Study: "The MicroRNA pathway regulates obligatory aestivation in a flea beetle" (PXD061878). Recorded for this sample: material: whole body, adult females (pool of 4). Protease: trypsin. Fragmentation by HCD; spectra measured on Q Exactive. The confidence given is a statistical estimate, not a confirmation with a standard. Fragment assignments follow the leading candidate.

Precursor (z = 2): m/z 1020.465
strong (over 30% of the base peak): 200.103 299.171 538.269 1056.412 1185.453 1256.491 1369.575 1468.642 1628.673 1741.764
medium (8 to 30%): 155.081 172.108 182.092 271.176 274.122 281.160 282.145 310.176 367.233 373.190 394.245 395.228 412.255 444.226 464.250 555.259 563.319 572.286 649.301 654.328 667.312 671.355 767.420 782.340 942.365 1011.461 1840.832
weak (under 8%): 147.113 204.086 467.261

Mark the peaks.
147.113 is y1 | 172.108 is a2 | 182.092 is b2-H2O | 200.103 is b2 | 271.176 is a3 | 274.122 is int LC[Carbamidomethyl] | 281.160 is b3-H2O | 282.145 is b3-NH3 | 299.171 is b3 | 310.176 is y2 | 373.190 is int VLC[Carbamidomethyl] | 394.245 is b4-H2O | 395.228 is b4-NH3 | 412.255 is b4 | 444.226 is int AVLC[Carbamidomethyl] | 538.269 is y4 | 555.259 is b5-NH3 | 572.286 is b5 | 649.301 is y5-H2O | 654.328 is b6-NH3 | 667.312 is y5 | 671.355 is b6 | 782.340 is y6 | 942.365 is y7 | 1011.461 is precursor-H2O^2 | 1056.412 is y8 | 1185.453 is y9 | 1256.491 is y10 | 1369.575 is y11 | 1468.642 is y12 | 1628.673 is y13 | 1741.764 is y14 | 1840.832 is y15

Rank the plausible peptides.
QAVLC[Carbamidomethyl]VLAENC[Carbamidomethyl]DEPMYK
Match confidence: 0.99

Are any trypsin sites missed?
None were missed.

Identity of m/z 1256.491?
m/z 1256.491: y10, the last 10 residues (AENCDEPMYK), charge 1+.

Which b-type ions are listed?
b2, b3, b4, b5 and b6.